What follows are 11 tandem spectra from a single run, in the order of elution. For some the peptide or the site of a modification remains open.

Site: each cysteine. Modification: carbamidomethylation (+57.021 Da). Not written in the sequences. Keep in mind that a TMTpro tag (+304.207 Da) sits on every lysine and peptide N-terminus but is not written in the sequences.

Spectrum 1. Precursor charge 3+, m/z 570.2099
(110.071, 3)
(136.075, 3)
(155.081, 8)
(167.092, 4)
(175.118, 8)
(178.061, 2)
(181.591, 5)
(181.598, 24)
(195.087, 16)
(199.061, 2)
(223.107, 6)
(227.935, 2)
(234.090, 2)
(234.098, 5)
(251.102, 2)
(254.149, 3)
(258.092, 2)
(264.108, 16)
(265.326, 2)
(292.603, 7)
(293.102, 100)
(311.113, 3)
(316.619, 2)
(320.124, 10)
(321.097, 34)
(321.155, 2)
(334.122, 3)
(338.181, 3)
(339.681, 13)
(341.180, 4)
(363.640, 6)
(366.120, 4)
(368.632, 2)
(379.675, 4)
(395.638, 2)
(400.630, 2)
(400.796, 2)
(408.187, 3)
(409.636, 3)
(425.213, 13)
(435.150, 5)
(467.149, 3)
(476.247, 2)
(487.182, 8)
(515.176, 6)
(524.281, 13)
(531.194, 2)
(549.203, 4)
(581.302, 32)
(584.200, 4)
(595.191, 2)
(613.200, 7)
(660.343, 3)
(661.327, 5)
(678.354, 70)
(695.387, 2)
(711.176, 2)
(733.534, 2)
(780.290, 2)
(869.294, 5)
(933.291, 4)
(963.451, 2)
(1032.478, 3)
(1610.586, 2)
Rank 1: no confident match

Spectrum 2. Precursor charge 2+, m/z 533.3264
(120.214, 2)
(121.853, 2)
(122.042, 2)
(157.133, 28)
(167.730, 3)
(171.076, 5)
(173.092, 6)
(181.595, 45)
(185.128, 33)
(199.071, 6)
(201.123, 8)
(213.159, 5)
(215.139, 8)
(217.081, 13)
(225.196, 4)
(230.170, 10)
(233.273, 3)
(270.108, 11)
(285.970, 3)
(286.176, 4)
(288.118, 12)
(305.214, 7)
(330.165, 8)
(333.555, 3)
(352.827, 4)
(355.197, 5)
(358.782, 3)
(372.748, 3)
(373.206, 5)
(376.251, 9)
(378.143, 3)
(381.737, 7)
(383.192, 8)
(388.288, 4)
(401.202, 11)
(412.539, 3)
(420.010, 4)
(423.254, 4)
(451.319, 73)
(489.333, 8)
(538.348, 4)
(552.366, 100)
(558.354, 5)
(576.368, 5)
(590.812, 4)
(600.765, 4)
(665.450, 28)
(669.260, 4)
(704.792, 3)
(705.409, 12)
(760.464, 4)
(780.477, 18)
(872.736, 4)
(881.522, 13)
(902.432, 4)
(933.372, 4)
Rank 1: unassigned

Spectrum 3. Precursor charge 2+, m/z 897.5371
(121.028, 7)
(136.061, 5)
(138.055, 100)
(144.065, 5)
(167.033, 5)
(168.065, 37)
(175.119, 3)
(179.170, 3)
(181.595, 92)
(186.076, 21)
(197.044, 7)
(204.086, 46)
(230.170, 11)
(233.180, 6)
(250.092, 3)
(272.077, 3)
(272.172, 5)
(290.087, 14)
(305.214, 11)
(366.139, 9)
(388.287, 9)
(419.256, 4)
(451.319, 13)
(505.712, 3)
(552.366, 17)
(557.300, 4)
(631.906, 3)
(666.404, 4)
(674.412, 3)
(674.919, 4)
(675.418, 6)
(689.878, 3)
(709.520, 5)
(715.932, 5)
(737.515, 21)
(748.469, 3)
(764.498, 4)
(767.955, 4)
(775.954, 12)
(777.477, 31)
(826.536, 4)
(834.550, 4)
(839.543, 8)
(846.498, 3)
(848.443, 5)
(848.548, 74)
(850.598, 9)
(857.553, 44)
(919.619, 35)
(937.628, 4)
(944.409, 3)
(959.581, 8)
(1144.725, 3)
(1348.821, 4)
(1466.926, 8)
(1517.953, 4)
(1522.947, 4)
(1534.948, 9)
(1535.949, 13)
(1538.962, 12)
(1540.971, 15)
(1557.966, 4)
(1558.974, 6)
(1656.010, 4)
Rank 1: KLS[Phospho]QTPK
Conf.: about even, 40%
Lower-ranked matches: KLSQT[Phospho]PK, less likely, 5%
Same sequence; the site is what is uncertain.
Peak annotations, assuming the first: 451.319: y1; 777.477: y4; 737.515: b1; 850.598: b2; 846.498: y5-98; 959.581: y6-98; 919.619: b3-98; 709.520: a1; 848.548: parent-98^2; 305.214: whole tag

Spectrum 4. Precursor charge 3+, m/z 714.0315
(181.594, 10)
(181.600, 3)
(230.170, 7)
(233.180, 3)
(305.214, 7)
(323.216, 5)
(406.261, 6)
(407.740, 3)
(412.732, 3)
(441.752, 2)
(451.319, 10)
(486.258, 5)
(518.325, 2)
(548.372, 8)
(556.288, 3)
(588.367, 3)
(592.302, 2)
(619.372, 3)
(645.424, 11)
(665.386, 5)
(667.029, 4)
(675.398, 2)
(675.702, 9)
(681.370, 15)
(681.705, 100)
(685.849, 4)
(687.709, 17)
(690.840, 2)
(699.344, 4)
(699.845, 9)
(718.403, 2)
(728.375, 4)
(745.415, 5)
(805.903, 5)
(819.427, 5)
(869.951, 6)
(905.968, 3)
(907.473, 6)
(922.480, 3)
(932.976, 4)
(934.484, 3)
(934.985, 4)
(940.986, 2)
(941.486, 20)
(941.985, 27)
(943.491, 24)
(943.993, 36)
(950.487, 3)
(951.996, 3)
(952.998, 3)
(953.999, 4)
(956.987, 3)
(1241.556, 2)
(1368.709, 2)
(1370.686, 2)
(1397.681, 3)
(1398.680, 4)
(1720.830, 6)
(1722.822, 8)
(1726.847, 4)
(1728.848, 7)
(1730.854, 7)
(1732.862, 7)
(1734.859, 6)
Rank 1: unknown

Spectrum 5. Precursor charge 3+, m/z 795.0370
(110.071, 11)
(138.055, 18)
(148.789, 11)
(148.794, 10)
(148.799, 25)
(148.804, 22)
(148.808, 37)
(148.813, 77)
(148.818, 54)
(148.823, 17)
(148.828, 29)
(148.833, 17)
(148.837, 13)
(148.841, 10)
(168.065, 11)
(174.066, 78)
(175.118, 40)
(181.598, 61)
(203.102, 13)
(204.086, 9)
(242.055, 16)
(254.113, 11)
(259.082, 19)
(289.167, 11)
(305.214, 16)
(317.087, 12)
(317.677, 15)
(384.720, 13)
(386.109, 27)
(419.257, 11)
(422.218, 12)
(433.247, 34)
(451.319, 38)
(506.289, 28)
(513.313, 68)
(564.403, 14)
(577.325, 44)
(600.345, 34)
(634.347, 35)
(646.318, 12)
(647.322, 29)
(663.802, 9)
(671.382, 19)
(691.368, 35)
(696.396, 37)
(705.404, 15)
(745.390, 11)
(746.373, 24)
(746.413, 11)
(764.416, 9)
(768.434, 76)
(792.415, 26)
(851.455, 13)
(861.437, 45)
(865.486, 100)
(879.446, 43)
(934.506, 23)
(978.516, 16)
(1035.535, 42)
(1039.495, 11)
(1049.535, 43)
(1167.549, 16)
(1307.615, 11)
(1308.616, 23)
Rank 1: no confident match

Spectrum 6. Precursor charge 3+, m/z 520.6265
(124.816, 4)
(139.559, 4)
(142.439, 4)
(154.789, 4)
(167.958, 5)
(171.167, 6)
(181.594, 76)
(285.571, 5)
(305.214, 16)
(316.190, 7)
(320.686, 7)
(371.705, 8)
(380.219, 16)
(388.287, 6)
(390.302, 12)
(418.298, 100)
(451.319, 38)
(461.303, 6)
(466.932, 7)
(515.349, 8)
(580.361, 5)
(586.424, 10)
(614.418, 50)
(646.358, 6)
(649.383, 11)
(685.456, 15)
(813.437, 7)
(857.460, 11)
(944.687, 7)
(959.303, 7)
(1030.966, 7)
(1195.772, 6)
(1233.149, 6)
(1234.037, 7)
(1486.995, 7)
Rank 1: no reliable match

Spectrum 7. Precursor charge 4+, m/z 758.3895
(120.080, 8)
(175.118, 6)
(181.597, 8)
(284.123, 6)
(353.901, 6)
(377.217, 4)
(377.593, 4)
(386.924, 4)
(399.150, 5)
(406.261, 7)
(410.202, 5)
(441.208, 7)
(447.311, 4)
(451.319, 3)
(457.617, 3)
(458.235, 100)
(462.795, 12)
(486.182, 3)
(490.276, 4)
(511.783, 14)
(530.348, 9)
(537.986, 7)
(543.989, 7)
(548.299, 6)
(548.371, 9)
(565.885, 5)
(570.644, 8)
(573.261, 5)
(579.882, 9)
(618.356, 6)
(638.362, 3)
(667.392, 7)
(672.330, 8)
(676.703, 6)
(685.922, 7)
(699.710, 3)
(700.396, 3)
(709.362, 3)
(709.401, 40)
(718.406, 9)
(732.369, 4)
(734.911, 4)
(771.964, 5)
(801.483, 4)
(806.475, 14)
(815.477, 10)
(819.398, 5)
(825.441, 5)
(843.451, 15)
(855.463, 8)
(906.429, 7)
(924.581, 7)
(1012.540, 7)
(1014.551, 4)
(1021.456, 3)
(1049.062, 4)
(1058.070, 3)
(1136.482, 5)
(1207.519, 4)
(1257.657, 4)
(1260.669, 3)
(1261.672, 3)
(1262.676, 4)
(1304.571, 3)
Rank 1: unidentified

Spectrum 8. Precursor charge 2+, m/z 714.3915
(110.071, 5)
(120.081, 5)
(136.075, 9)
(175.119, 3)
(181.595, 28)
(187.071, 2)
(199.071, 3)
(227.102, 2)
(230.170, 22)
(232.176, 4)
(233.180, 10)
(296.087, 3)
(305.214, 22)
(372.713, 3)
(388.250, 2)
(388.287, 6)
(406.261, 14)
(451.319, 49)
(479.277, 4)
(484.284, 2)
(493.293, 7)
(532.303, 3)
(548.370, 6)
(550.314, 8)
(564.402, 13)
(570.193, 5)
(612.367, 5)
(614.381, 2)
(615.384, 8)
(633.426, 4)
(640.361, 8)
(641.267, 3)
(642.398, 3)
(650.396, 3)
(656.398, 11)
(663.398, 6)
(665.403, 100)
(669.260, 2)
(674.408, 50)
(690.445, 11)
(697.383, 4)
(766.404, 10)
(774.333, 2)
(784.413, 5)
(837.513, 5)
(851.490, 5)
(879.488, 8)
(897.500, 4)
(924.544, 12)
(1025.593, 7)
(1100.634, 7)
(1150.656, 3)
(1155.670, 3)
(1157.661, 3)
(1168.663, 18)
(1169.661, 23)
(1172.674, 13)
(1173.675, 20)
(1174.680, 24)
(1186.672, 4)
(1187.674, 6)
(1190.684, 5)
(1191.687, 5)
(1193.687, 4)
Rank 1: TSFGS[Phospho]LK
Conf.: highly likely, 95%
Peak annotations: 451.319: y1; 564.402: y2; 406.261: b1; 493.293: b2; 640.361: b3; 697.383: b4; 633.426: y3-98; 690.445: y4-98; 837.513: y5-98; 924.544: y6-98; 766.404: b5-98; 879.488: b6-98; 612.367: a3; 665.403: parent-98^2; 120.081: imm(F); 305.214: whole tag

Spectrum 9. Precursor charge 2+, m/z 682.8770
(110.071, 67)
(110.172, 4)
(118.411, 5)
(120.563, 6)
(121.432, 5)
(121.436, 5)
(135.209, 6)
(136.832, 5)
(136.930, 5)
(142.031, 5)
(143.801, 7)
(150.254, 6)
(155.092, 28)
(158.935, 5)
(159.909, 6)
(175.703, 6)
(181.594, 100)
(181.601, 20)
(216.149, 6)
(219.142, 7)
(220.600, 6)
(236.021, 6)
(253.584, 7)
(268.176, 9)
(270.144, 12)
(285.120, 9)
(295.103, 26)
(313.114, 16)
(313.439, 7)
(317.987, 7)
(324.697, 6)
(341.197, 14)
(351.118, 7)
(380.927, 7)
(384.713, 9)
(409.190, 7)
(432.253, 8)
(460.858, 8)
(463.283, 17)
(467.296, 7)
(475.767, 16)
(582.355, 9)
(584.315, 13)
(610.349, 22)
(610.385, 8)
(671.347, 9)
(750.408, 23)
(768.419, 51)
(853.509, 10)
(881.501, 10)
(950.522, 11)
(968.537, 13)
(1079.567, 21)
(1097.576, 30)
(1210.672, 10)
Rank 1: GTFPEPSGLR
Conf.: about even, 50%
Peak annotations: 432.253: y4; 463.283: b2; 610.349: b3; 582.355: a3

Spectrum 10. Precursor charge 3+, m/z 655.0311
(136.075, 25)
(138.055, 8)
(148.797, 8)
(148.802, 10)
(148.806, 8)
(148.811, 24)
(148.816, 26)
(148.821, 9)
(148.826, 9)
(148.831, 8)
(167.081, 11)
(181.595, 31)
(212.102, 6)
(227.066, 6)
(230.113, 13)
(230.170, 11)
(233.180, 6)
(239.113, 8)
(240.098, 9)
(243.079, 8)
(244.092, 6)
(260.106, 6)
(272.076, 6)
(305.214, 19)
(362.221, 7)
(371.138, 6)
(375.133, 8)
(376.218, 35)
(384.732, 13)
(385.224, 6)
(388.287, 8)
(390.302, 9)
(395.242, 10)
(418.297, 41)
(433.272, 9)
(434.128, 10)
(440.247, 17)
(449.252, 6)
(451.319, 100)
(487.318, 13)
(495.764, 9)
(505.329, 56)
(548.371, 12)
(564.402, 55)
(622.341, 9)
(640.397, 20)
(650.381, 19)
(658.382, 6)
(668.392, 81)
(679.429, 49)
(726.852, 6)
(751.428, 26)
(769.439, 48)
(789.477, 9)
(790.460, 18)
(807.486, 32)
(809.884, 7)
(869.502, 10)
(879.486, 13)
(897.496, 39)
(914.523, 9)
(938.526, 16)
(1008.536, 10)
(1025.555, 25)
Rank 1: IWDSFLYEGPK
Conf.: less likely, 35%
Peak annotations: 451.319: y1; 548.371: y2; 897.496: y5; 449.252: y5^2; 418.297: b1; 879.486: y5-18; 440.247: y5-18^2; 390.302: a1; 136.075: imm(Y); 305.214: whole tag

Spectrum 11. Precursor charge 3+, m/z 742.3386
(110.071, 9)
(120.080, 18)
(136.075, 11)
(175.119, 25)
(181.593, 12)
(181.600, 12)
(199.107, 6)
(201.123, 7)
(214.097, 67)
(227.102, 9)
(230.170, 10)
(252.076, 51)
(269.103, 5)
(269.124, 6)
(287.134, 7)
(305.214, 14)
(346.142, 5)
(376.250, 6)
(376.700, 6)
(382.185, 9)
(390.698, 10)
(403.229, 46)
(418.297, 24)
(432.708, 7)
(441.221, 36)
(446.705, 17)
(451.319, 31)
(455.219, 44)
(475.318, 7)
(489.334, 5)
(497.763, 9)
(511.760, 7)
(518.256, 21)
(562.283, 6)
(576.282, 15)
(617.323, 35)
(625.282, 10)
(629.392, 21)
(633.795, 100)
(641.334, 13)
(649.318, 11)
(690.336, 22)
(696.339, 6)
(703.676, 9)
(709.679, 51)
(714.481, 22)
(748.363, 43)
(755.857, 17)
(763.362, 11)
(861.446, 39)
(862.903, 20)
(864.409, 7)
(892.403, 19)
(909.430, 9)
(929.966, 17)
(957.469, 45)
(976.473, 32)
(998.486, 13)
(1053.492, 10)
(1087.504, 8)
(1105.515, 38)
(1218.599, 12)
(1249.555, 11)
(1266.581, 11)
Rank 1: no reliable match

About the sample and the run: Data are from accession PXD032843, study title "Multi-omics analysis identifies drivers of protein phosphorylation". Derived from Mus musculus. Urea lysis, reduction/alkylation, Lys-C/trypsin digestion, TMT16plex (heart, kidney) or TMT11plex (liver) labelling with pooled reference channel, Fe-NTA phosphopeptide enrichment; nanoLC on Orbitrap Eclipse/Lumos, SPS-MS3, FAIMS. Conditions of this sample: strain: Collaborative Cross strains (mixed in multiplex); material: heart; treatment: fasted 6 hours; extract: Fe-NTA phosphopeptide enrichment; multiplexed samples: male and female mice of 58 Collaborative Cross strains plus pooled reference. Digestion was done with trypsin. Precursor fragmentation: HCD.